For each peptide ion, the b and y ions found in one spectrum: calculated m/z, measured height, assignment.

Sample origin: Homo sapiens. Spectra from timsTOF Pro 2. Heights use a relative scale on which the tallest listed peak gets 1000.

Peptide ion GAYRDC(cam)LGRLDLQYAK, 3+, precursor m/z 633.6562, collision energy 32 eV
m=381.21 i=553 "y3"
m=448.23 i=412 "b4"
m=509.27 i=237 "y4"
m=563.26 i=263 "b5"
m=639.31 i=1000 "b11 2+"
m=668.86 i=263 "y11 2+"
m=695.85 i=553 "b12 2+"
m=759.88 i=447 "b13 2+"
m=841.41 i=938 "b14 2+"
m=876.93 i=974 "b15 2+"
m=885.95 i=649 "y14 2+"

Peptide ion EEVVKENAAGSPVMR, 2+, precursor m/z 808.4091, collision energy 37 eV
m=358.16 i=470 "b3"
m=457.23 i=151 "b4"
m=502.28 i=455 "y4"
m=589.31 i=348 "y5"
m=646.33 i=318 "y6"
m=714.37 i=364 "b6"
m=717.37 i=364 "y7"
m=788.41 i=151 "y8"
m=902.45 i=333 "y9"
m=970.48 i=151 "b9"
m=1027.51 i=151 "b10"
m=1031.49 i=636 "y10"
m=1114.54 i=788 "b11"
m=1159.59 i=561 "y11"
m=1211.59 i=1000 "b12"
m=1258.66 i=303 "y12"
m=1310.66 i=303 "b13"

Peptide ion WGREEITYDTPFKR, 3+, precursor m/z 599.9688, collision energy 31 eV
m=274.17 i=733 "y4 2+"
m=400.21 i=619 "b3"
m=436.72 i=95 "b7 2+"
m=450.28 i=267 "y3"
m=518.25 i=657 "b8 2+"
m=547.34 i=724 "y4"
m=575.76 i=448 "b9 2+"
m=626.29 i=238 "b10 2+"
m=648.38 i=305 "y5"
m=658.29 i=1000 "b5"
m=763.41 i=590 "y6"
m=771.38 i=647 "b6"
m=806.41 i=219 "y13 2+"
m=872.43 i=105 "b7"
m=926.47 i=114 "y7"
m=1027.52 i=533 "y8"
m=1150.52 i=505 "b9"
m=1251.56 i=200 "b10"
m=1348.62 i=209 "b11"

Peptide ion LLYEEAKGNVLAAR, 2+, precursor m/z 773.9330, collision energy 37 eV
m=317.19 i=239 "y3"
m=390.24 i=229 "b3"
m=430.28 i=395 "y4"
m=519.28 i=349 "b4"
m=529.35 i=413 "y5"
m=643.39 i=92 "y6"
m=648.32 i=101 "b5"
m=700.41 i=642 "y7"
m=719.36 i=202 "b6"
m=828.51 i=578 "y8"
m=847.46 i=376 "b7"
m=899.54 i=1000 "y9"
m=1028.58 i=486 "y10"
m=1117.59 i=339 "b10"
m=1157.63 i=193 "y11"
m=1301.71 i=440 "b12"
m=1320.69 i=486 "y12"

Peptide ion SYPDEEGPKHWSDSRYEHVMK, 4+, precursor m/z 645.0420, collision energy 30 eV
m=278.15 i=215 "y2"
m=377.22 i=248 "y3"
m=514.28 i=545 "y4"
m=525.26 i=1000 "y8 2+"
m=582.78 i=942 "y9 2+"
m=707.31 i=479 "b12 2+"
m=719.33 i=306 "y11 2+"
m=900.44 i=240 "y14 2+"
m=928.95 i=132 "y15 2+"

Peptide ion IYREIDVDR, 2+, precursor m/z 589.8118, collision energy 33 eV
m=277.15 i=219 "b2"
m=389.21 i=1000 "y3"
m=504.24 i=115 "y4"
m=562.30 i=417 "b4"
m=617.33 i=135 "y5"
m=746.37 i=646 "y6"
m=790.41 i=760 "b6"
m=889.48 i=104 "b7"
m=1004.50 i=438 "b8"